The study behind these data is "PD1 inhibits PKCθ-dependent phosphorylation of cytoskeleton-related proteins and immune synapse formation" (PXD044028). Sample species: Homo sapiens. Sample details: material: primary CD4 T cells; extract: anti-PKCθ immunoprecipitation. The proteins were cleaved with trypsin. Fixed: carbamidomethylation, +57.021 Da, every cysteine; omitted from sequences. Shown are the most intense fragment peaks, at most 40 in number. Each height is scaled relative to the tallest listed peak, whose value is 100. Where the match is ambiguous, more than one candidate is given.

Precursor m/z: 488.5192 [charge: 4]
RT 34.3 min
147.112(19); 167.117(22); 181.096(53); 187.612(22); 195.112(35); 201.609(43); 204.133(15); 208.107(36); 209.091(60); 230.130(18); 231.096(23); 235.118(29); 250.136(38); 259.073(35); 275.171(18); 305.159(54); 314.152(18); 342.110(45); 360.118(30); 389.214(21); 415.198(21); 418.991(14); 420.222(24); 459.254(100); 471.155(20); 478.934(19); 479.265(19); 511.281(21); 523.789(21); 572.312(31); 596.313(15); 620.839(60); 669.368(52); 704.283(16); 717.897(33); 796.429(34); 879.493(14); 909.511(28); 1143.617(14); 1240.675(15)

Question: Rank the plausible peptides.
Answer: QPPPPPPPPHLSLHPSAGK
Posterior probability: 0.99

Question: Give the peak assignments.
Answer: y1 147.112, int. PP-CO 167.117, int. PP 195.112, y2 204.133, b2-H2O 208.107, b2-NH3 209.091, y5²⁺ 230.130, int. PH 235.118, y3 275.171, b3-H2O 305.159, int. PPPP 389.214, b4 420.222, y5 459.254, y14³⁺ 478.934, y14³⁺+i 479.265, y15³⁺ 511.281, y10²⁺ 523.789, y11²⁺ 572.312, y6 596.313, y12²⁺ 620.839, y13²⁺ 669.368, y14²⁺ 717.897, y8 796.429, y9 909.511, y11 1143.617, y12 1240.675